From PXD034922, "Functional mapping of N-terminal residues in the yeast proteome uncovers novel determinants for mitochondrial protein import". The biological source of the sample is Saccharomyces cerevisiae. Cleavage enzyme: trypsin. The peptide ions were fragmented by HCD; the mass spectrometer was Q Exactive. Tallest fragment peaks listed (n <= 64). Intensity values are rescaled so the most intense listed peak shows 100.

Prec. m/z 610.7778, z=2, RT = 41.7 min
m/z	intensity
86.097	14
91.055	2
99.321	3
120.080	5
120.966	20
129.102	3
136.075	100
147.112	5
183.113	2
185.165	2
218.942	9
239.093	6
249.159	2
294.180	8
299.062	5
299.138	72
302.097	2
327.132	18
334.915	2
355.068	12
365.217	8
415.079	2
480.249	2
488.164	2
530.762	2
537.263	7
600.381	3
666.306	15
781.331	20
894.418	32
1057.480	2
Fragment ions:
imm(Y): 136.075
a2: 299.138
y8: 894.418
y7: 781.331
b2: 327.132
y6: 666.306
imm(L/I): 86.097
y2: 294.180
y3: 365.217
y5: 537.263
imm(F): 120.080
y1: 147.112
y1-H2O: 129.102
y9: 1057.480
y4: 480.249
int(N[Deamidated]EG): 302.097
Candidate peptides:
  YYLN[Deamidated]EGDAFK, secure, 99%
Modifications: deamidation on N4
Formula: C57H77N11O19
Matched intensity: 81%
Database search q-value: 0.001
From protein: N-alpha-acetyltransferase 30 (MAK3, Q03503)
Organism: Saccharomyces cerevisiae
Precursor neutral mass: 1219.541 Da
Residues the ladder does not order: none